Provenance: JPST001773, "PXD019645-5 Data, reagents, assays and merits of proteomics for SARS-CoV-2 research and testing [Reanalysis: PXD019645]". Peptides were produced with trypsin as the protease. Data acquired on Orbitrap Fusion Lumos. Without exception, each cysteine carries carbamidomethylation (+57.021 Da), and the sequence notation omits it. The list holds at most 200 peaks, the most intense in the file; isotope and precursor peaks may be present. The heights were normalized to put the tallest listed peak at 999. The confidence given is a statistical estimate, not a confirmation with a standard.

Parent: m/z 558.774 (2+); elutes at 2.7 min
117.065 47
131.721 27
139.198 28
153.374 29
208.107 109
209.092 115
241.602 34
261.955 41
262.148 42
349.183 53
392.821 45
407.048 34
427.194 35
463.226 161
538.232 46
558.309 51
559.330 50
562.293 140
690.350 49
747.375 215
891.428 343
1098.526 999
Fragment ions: 262.15 is y2 +SR | 349.18 is y3 +S | 463.23 is y4 +N | 562.29 is y5 +V | 690.35 is y6 +Q | 747.38 is y7 +G | 891.43 is y9 +GS | 427.19 is b5 | 208.11 is b2-H2O | 209.09 is b2-NH3
Peptide call: QPGSGQVNSSR
Confidence in the match: secure, 99%
Other candidates: none found
Chemical formula: C43H73N17O18 | Share of listed intensity explained: 47% | Bond coverage: 7 of 10 | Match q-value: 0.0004 | Observed mass: 1115.533 Da